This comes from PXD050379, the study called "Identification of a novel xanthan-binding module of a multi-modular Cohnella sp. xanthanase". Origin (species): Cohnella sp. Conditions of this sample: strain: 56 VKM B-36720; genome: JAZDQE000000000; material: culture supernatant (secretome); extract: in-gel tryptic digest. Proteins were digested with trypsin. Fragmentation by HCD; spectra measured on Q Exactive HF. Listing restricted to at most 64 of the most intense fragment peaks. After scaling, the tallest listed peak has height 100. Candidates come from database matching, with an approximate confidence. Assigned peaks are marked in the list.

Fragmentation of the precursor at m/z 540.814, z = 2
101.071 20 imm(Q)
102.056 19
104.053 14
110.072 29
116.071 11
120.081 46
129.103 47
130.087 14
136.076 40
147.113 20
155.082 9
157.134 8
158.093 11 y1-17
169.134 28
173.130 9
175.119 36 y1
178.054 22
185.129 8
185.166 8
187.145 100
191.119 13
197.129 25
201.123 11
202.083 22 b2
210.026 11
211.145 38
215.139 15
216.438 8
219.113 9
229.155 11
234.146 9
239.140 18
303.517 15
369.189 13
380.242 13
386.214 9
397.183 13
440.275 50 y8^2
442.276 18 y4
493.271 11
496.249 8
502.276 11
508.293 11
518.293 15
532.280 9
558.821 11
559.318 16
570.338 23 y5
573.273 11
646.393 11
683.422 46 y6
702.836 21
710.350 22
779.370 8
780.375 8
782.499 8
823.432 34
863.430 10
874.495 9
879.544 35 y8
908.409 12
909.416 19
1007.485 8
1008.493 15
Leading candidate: SNPVLQGPIR
Probability correct: 0.99
Elemental formula: C47H81N15O14
Monoisotopic mass: 1079.6087 Da
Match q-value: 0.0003
Measured neutral mass: 1079.613 Da